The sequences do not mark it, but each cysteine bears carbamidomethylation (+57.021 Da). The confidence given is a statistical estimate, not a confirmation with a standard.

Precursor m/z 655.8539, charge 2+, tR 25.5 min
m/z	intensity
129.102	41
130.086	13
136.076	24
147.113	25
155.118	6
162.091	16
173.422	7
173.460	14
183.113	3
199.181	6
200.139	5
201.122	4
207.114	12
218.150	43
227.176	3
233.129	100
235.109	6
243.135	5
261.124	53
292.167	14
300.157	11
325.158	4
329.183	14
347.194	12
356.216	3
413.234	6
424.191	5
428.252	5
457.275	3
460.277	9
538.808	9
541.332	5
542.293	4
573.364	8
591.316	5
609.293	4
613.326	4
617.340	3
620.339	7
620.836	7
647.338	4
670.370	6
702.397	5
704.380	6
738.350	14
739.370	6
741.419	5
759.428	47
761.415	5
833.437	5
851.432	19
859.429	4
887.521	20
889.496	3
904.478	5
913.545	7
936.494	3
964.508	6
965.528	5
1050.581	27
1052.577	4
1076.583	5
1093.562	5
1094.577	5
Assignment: no peptide assigned
Neutral mass: 1309.693 Da

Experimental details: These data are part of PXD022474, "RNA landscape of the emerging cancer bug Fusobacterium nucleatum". Species of origin: Fusobacterium nucleatum subsp. nucleatum ATCC 23726. Recorded for this sample: strain: ATCC 23726. Peptides were generated by digestion with trypsin. The instrument was Orbitrap Fusion, and the fragmentation method was HCD.